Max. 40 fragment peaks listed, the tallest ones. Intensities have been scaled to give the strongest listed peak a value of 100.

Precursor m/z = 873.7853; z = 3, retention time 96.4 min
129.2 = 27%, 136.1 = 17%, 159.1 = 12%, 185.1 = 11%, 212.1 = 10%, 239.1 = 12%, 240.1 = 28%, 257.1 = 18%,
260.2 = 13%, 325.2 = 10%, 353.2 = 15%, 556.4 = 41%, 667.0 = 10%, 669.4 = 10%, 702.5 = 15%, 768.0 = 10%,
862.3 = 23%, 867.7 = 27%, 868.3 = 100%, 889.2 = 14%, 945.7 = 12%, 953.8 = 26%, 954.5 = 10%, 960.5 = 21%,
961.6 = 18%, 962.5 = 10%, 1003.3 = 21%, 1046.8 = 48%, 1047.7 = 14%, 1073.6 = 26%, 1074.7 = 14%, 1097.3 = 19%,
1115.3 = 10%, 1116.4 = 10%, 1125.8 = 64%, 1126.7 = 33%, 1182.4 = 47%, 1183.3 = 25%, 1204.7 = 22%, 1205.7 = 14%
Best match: QQLGTSVELEMAKMLEENTNILK
Probability correct: 99%
Modified residues: none
Molecular formula: C111H191N29O39S2
Calculated mass: 2618.3295 Da
Precursor error: +1.7 ppm
Bond coverage: 13 of 22
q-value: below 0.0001
From protein: Tropomodulin-3 (Tmod3, Q9JHJ0)
Location: 295-317
Organism: Mus musculus
Observed mass: 2618.334 Da
Residues whose order the peaks leave open: L9-E10, M11-A12, E16-I21, L22-K23
Fragment annotation:
129.2 = 27% y1-H2O or b2^2+, 136.1 = 17% none, 159.1 = 12% none, 185.1 = 11% none, 212.1 = 10% none, 239.1 = 12% b2-H2O, 240.1 = 28% b2-NH3, 257.1 = 18% b2,
260.2 = 13% y2, 325.2 = 10% none, 353.2 = 15% b3-NH3, 556.4 = 41% none, 667.0 = 10% y11^2+, 669.4 = 10% none, 702.5 = 15% y6 or y12^2+, 768.0 = 10% y13^2+,
862.3 = 23% none, 867.7 = 27% none, 868.3 = 100% none, 889.2 = 14% y15^2+, 945.7 = 12% none, 953.8 = 26% y16^2+, 954.5 = 10% none, 960.5 = 21% y8,
961.6 = 18% none, 962.5 = 10% none, 1003.3 = 21% y17^2+, 1046.8 = 48% y18^2+, 1047.7 = 14% none, 1073.6 = 26% y9, 1074.7 = 14% y9 isotope, 1097.3 = 19% y19^2+,
1115.3 = 10% none, 1116.4 = 10% none, 1125.8 = 64% y20^2+, 1126.7 = 33% none, 1182.4 = 47% y21^2+, 1183.3 = 25% none, 1204.7 = 22% y10, 1205.7 = 14% y10 isotope

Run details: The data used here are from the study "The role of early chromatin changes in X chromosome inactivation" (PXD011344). organism=Mus musculus. Sample conditions: strain: TX1072 female embryonic stem cell line or derived clone; material: embryonic stem cell nuclear extract; extract: anti-FLAG immunoprecipitation, on-bead digest. Proteins were proteolysed with trypsin. Instrument: Orbitrap Fusion (fragmentation by HCD). Low-resolution MS/MS; allow 0.5 m/z on fragment masses.